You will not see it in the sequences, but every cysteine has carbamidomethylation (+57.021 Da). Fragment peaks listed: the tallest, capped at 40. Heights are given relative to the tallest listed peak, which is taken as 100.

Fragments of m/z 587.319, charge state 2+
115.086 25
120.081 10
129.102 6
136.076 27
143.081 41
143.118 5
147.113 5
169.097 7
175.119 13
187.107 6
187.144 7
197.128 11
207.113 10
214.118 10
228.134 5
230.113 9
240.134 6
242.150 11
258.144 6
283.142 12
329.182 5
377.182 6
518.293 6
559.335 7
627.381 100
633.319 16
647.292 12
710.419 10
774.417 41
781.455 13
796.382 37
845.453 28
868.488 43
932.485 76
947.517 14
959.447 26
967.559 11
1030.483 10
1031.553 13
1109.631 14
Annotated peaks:
  175.119 y1
  627.381 y5
  774.417 y6
  845.453 y7
  932.485 y8
  1031.553 y9
  143.081 b2
  242.150 b3
  329.182 b4
  710.419 y6-CH4SO
  781.455 y7-CH4SO
  868.488 y8-CH4SO
  967.559 y9-CH4SO
  115.086 a2
  169.097 int VS-H2O
  187.107 int VS
  240.134 int AVS-H2O
  258.144 int AVS
Peptide candidates: {"AAVSAM[Oxidation]PELLR": "99%"}
Mods: oxidation on M6
Share of listed intensity explained: 64%
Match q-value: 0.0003
Precursor neutral mass: 1172.623 Da

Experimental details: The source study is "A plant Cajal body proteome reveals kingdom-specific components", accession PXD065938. Derived from Nicotiana benthamiana. The protease used was trypsin. Fragment peaks have been charge-reduced to 1+ wherever their charge could be determined.